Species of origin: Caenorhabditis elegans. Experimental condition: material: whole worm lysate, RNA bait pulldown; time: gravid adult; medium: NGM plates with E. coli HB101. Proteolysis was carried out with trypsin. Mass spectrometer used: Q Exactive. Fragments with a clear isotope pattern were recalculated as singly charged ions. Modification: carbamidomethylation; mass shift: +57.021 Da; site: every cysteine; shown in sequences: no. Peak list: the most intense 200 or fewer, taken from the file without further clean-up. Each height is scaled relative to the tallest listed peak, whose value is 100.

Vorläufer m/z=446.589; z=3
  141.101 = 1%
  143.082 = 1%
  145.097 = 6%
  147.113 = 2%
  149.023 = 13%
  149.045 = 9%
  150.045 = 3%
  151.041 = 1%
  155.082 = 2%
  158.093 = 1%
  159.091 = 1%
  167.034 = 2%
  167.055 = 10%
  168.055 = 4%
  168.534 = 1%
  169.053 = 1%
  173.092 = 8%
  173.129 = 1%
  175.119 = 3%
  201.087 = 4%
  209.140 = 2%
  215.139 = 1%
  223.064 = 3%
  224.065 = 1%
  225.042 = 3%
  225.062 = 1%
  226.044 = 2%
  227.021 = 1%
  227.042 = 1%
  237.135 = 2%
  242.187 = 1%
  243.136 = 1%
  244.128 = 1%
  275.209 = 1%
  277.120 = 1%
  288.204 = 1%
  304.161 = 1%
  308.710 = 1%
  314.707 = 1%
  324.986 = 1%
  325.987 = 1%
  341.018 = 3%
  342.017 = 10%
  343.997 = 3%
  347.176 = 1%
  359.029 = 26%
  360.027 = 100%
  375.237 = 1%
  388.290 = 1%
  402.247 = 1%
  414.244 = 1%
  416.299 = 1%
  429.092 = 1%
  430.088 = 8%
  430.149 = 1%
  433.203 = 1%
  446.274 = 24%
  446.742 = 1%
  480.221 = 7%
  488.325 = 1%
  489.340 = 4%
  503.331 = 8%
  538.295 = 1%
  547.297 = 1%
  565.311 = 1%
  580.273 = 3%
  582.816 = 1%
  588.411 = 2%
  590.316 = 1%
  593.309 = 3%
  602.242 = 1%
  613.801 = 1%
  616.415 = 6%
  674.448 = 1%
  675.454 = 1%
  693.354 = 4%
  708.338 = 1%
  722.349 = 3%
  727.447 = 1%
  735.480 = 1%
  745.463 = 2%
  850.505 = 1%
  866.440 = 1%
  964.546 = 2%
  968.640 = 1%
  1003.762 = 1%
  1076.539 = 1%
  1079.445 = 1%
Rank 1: HVQDLELSLRK (prob. 90%)
PTMs: none; Molecular formula: C58H100N18O18; Bonds covered: 7 of 10; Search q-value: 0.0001; Protein's organism: Caenorhabditis elegans; Order not fixed by the main ion series: H1-V2, Q3-D4, L9-R10
Annotated peaks: 147.113 -> y1 | 209.140 -> a2 | 237.135 -> b2 | 308.710 -> y5++ | 416.299 -> y3 | 480.221 -> b4 | 503.331 -> y4 | 565.311 -> a5 | 593.309 -> b5 | 616.415 -> y5 | 722.349 -> b6 | 727.447 -> y6-H2O | 745.463 -> y6